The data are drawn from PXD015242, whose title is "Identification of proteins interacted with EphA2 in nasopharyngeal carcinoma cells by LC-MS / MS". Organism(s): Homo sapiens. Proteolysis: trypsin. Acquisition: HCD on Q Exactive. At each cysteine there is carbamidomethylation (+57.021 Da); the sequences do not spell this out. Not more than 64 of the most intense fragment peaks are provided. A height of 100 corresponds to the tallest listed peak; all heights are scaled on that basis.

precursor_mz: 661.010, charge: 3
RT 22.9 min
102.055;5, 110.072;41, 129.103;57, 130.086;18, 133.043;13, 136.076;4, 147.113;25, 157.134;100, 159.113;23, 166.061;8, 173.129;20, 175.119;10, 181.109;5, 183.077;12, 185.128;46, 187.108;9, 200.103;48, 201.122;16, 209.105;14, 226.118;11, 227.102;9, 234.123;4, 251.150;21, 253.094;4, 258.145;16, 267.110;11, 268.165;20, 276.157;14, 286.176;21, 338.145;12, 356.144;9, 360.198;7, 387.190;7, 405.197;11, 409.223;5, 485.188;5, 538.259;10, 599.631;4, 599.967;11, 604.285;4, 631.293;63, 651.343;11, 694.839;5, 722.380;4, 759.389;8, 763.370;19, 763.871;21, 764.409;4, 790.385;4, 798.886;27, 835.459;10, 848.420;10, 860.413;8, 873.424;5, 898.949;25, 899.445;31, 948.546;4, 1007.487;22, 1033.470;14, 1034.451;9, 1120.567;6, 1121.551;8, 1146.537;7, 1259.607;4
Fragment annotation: y1 147.113, y2 276.157, y3 405.197, y5 631.293, y6 759.389, y7 873.424, y8 1033.470, y9 1146.537, y10 1259.607, y11++ 694.839, y12++ 763.370, y13++ 798.886, y14++ 848.420, y15++ 898.949, y15+++ 599.631, b2 185.128, b3 286.176, b7 722.380, b8 835.459, b9 948.546, y1-H2O 129.103, y1-NH3 130.086, y2-H2O 258.145, y3-H2O 387.190, y13-NH3++ 790.385, b3-H2O 268.165, a2 157.134, int(TV-CO) 173.129, int(AH-CO) 181.109, int(TV) 201.122, int(AH) 209.105, int(PE) 227.102, int(HE) 267.110, int(AHE) 338.145, int(PEE) 356.144, int(PEEE) 485.188, imm. E 102.055, imm. H 110.072, imm. C(cam) 133.043, y12++ M+1 763.871, y15++ M+1 899.445
Sequences that fit:
#1 ALTVAHELLCNKPEEEK | almost certain
Molecular formula: C85H141N23O29S; Bond coverage: 14 of 16; Protein: CCAAT/enhancer-binding protein zeta (CEBPZ, Q03701); Protein positions: 365-381; Neutral mass: 1980.008 Da